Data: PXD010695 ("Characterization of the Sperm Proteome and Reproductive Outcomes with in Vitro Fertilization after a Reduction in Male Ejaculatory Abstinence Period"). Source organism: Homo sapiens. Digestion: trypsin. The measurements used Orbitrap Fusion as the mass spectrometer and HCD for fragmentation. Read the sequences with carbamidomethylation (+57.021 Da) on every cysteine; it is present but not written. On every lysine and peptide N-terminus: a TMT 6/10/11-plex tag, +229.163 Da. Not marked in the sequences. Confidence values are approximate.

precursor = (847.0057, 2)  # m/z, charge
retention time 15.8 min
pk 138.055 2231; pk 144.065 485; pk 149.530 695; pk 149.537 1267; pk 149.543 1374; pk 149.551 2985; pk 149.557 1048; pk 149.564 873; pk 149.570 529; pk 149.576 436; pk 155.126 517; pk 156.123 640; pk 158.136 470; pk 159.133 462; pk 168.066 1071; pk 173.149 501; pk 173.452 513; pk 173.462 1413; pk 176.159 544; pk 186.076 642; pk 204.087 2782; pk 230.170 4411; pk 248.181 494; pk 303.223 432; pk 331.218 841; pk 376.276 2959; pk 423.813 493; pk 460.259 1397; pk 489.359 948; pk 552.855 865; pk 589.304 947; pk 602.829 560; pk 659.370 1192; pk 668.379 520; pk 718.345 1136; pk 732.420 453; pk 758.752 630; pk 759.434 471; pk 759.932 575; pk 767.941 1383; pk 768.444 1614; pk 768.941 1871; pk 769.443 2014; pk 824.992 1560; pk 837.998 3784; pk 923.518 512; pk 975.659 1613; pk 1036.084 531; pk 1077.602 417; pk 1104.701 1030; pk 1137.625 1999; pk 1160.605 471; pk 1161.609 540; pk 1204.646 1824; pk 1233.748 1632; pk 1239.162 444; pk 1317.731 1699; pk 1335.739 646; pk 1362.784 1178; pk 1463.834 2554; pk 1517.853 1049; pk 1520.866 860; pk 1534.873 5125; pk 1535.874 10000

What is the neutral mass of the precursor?
1691.997 Da, i.e. (m/z − 1.00728) × 2.

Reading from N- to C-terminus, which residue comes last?
The residue is lysine (K).

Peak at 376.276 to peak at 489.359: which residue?
Peak-to-peak difference 113.083; matches leucine or isoleucine (L/I), residue mass 113.084.

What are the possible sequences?
1) TEEEEKIK (confidence 99%)

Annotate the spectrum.
230.170 [whole tag], 303.223 [a_1], 331.218 [b_1], 376.276 [y_1], 460.259 [b_2], 489.359 [y_2], 552.855 [y_5 2+], 589.304 [b_3], 602.829 [b_6 2+], 659.370 [b_7 2+], 718.345 [b_4], 837.998 [p-H2O 2+], 975.659 [y_4], 1104.701 [y_5], 1204.646 [b_6], 1233.748 [y_6], 1317.731 [b_7], 1362.784 [y_7]